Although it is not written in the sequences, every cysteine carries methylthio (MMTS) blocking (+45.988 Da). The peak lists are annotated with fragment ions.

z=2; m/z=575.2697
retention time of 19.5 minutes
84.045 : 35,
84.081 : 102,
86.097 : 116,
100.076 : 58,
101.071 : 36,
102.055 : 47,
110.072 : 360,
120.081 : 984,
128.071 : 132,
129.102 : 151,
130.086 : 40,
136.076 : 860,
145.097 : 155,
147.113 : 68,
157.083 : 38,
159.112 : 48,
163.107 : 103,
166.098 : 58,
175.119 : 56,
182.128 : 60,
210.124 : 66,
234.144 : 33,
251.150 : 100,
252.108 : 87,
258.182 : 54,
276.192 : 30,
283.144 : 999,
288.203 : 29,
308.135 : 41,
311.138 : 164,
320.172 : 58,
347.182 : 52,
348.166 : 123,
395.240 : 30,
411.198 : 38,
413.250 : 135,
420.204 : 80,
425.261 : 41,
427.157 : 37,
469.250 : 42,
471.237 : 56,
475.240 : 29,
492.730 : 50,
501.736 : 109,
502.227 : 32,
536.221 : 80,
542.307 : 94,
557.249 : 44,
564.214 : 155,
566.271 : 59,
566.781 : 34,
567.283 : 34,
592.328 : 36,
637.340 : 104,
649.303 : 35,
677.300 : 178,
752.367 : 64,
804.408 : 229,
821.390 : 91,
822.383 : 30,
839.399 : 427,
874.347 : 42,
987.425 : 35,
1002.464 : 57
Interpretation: no peptide assigned
Precursor neutral mass: 1148.525 Da

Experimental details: The sample was prepared from Homo sapiens. Sample details: strain: HEK293T; material: cells (anti-FLAG immunoprecipitate); time: 48 h after transfection. The proteins had been digested by trypsin. Mass spectrometer: Q Exactive. Fragmentation method: HCD.